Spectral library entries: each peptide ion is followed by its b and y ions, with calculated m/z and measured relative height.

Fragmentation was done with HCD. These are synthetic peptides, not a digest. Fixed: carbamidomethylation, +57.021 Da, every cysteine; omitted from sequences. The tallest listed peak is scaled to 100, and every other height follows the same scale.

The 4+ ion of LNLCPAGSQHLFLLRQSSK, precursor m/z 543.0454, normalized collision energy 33
ion at 147.113, 5 y1
ion at 228.134, 45 b2
ion at 234.145, 2 y2
ion at 321.177, 2 y3
ion at 341.218, 20 b3
ion at 410.244, 2 y10+++
ion at 449.235, 2 y4
ion at 489.790, 3 y8++
ion at 500.948, 4 y13+++
ion at 524.627, 5 y14+++
ion at 546.332, 6 y9++
ion at 556.978, 68 y15+++
ion at 574.315, 1 b15+++
ion at 598.302, 1 b5
ion at 605.337, 7 y5
ion at 610.321, 21 y16+++
ion at 614.862, 9 y10++
ion at 678.891, 3 y11++
ion at 718.421, 7 y6
ion at 722.407, 6 y12++
ion at 750.918, 40 y13++
ion at 786.436, 45 y14++
ion at 831.505, 8 y7
ion at 834.963, 100 y15++
ion at 914.978, 10 y16++
ion at 978.573, 17 y8
ion at 1091.657, 7 y9
ion at 1228.716, 3 y10

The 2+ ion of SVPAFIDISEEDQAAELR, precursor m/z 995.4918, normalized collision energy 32
ion at 175.119, 24 y1
ion at 187.108, 13 b2
ion at 284.160, 9 b3
ion at 288.203, 37 y2
ion at 355.198, 10 b4
ion at 417.246, 16 y3
ion at 488.283, 17 y4
ion at 502.266, 10 b5
ion at 559.320, 16 y5
ion at 615.350, 3 b6
ion at 687.378, 44 y6
ion at 802.405, 24 y7
ion at 902.442, 3 y16++
ion at 931.448, 26 y8
ion at 1060.491, 29 y9
ion at 1147.523, 100 y10
ion at 1260.607, 34 y11
ion at 1375.634, 57 y12
ion at 1488.718, 20 y13
ion at 1635.786, 7 y14
ion at 1706.823, 3 y15

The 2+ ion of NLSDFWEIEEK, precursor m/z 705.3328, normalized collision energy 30
ion at 147.113, 6 y1
ion at 228.134, 50 b2
ion at 276.155, 11 y2
ion at 315.166, 7 b3
ion at 405.198, 14 y3
ion at 430.193, 5 b4
ion at 518.282, 18 y4
ion at 577.262, 3 b5
ion at 647.325, 17 y5
ion at 833.404, 29 y6
ion at 980.472, 20 y7
ion at 1095.499, 28 y8
ion at 1182.531, 100 y9

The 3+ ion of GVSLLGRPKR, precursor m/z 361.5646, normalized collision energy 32
ion at 157.097, 10 b2
ion at 175.119, 22 y1
ion at 244.129, 2 b3
ion at 307.198, 6 y5++
ion at 363.740, 17 y6++
ion at 400.267, 8 y3
ion at 420.282, 11 y7++
ion at 454.787, 3 b9++
ion at 463.798, 100 y8++
ion at 613.389, 2 y5
ion at 726.473, 1 y6

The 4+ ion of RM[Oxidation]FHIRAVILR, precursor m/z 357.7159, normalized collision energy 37
ion at 175.119, 100 y1
ion at 286.490, 3 b6+++
ion at 288.203, 64 y2
ion at 294.639, 4 b4++
ion at 304.144, 7 b2
ion at 326.550, 17 y8+++
ion at 364.250, 14 y6++
ion at 401.287, 33 y3
ion at 420.793, 69 y7++
ion at 429.232, 6 b6++
ion at 451.212, 3 b3
ion at 489.322, 35 y8++
ion at 500.355, 9 y4
ion at 514.285, 3 b8++
ion at 562.856, 5 y9++
ion at 571.393, 26 y5
ion at 588.271, 4 b4
ion at 636.374, 3 y10++

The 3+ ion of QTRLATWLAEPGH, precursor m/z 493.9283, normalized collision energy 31
ion at 156.077, 52 y1
ion at 213.098, 12 y2
ion at 310.151, 100 y3
ion at 312.161, 3 y6++
ion at 336.195, 1 b6++
ion at 386.215, 1 b3
ion at 429.235, 3 b7++
ion at 439.194, 7 y4
ion at 485.777, 2 b8++
ion at 499.299, 2 b4
ion at 510.231, 30 y5
ion at 570.336, 7 b5
ion at 623.315, 13 y6
ion at 671.383, 27 b6
ion at 809.394, 2 y7
ion at 857.463, 29 b7
ion at 970.547, 3 b8

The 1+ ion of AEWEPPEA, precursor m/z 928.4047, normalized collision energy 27
ion at 201.087, 2 b2
ion at 316.150, 7 y3
ion at 387.166, 3 b3
ion at 413.203, 100 y4
ion at 516.209, 3 b4
ion at 542.246, 1 y5
ion at 613.262, 2 b5

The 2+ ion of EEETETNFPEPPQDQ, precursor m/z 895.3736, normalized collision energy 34
ion at 147.076, 10 y1
ion at 259.092, 5 b2
ion at 262.103, 4 y2
ion at 388.135, 2 b3
ion at 390.162, 2 y3
ion at 487.215, 18 y4
ion at 489.183, 2 b4
ion at 584.267, 100 y5
ion at 810.363, 7 y7
ion at 833.316, 2 b7
ion at 957.431, 5 y8
ion at 980.384, 5 b8

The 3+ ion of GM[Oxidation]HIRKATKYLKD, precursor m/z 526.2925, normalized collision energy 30
ion at 262.140, 43 y2
ion at 370.205, 14 b6++
ion at 405.724, 29 b7++
ion at 520.295, 100 b9++
ion at 561.835, 29 y9++
ion at 601.827, 29 b10++
ion at 618.377, 43 y10++
ion at 658.369, 86 b11++
ion at 686.907, 100 y11++
ion at 767.430, 29 y6

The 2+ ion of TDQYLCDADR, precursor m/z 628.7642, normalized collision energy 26
ion at 175.119, 9 y1
ion at 217.082, 26 b2
ion at 290.146, 6 y2
ion at 318.624, 3 y5++
ion at 345.140, 46 b3
ion at 361.183, 13 y3
ion at 375.166, 7 y6++
ion at 456.698, 2 y7++
ion at 476.210, 25 y4
ion at 508.204, 26 b4
ion at 520.727, 20 y8++
ion at 578.240, 3 y9++
ion at 621.288, 10 b5
ion at 636.241, 100 y5
ion at 749.325, 93 y6
ion at 781.319, 1 b6
ion at 912.388, 80 y7
ion at 1040.447, 21 y8
ion at 1155.474, 4 y9